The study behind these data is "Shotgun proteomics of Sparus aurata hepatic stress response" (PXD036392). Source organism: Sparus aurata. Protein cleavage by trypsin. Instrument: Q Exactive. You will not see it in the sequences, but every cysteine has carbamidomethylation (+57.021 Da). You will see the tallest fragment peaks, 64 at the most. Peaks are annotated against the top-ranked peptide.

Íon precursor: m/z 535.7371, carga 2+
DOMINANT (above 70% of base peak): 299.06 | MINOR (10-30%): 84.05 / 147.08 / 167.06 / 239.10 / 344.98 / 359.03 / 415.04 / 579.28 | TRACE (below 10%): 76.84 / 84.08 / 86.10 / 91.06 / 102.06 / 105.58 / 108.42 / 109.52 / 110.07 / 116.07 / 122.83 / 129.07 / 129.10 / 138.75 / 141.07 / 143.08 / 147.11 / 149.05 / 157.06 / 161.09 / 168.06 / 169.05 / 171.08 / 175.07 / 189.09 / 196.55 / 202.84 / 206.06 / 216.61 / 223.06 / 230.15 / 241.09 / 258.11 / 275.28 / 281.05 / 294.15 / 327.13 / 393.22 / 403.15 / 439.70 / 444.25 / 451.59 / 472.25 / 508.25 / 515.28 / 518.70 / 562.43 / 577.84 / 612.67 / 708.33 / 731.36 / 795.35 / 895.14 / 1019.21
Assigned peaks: 147.11 -> y1, 294.15 -> y2, 393.22 -> y3, 508.25 -> y4, 579.28 -> y5, 708.33 -> y6, 795.35 -> y7, 175.07 -> b2, 129.10 -> y1-H2O, 230.15 -> y2-CH4SO, 444.25 -> y4-CH4SO, 515.28 -> y5-CH4SO, 731.36 -> y7-CH4SO, 439.70 -> y8-H2O^2, 157.06 -> b2-H2O, 258.11 -> b3-H2O, 147.08 -> a2, 84.05 -> Imm-E-H2O, 84.08 -> Imm-K-NH3, 102.06 -> Imm-E
Candidate: SSTSEADVM(ox)K [confident, 99%]
Modifications: oxidation on M9 | Elemental formula: C41H71N11O20S | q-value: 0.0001 | Protein match: Endoplasmic reticulum transmembrane protein (A0A671XUG3) | Organism: Sparus aurata | Neutral mass: 1069.460 Da | Residues the ladder does not order: none